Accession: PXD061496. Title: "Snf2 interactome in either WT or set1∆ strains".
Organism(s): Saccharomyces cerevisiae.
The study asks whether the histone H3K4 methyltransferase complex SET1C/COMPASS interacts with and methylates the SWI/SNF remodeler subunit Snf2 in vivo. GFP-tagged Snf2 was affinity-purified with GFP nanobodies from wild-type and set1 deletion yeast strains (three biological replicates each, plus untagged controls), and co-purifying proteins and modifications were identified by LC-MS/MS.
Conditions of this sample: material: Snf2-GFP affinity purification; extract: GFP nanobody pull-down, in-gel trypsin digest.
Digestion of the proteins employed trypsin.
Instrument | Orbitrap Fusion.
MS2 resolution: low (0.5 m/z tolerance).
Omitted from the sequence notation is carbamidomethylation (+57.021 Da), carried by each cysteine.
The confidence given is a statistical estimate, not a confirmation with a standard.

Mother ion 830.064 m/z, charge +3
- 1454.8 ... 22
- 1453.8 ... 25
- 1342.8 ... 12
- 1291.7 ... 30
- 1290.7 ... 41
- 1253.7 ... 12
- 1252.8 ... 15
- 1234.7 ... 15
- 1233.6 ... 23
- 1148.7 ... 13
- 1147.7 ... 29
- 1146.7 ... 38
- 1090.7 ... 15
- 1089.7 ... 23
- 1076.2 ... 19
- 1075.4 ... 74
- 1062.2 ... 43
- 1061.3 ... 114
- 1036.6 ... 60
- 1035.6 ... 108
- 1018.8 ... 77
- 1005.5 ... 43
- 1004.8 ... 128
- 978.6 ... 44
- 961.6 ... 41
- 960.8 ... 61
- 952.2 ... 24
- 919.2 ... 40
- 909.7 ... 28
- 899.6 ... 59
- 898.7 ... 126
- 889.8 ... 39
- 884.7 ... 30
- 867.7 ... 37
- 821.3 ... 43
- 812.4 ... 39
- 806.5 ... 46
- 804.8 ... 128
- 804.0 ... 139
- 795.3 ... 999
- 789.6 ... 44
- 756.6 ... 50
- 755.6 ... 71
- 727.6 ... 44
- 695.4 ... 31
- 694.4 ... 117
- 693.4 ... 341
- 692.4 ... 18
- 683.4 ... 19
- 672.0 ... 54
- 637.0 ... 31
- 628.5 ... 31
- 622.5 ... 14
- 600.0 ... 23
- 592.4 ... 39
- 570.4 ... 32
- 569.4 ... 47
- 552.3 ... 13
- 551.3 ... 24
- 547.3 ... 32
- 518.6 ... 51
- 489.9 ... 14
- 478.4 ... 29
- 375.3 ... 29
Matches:
  IPSASIWGNGYSGYGN[+0.9840]GITNTTTR: very likely, 95%
Modified residues: deamidation on N16; Bonds covered: 12 of 23; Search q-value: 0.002; From protein: SWI/SNF chromatin-remodeling complex subunit SNF5 (SNF5, P18480); Neutral mass: 2487.170 Da; Stretches of unproven order: I1-I6, N9-Y11, N16-G17, T21-R24
Assignments:
- 478.4: y4
- 551.3: b6-H2O
- 569.4: b6
- 592.4: y5
- 600.0: y11 2+
- 628.5: y12 2+
- 672.0: y13 2+
- 693.4: y6
- 694.4: y6 M+1
- 755.6: b7
- 804.8: b16-H2O 2+ or b16-NH3 2+
- 806.5: y7
- 812.4: b8
- 867.7: y17 2+
- 898.7: b18 2+
- 978.6: y9
- 1035.6: y10
- 1036.6: y10 M+1
- 1146.7: b11
- 1147.7: b11 M+1
- 1233.6: b12
- 1234.7: b12 M+1
- 1290.7: b13
- 1291.7: b13 M+1
- 1342.8: y13
- 1453.8: b14
- 1454.8: b14 M+1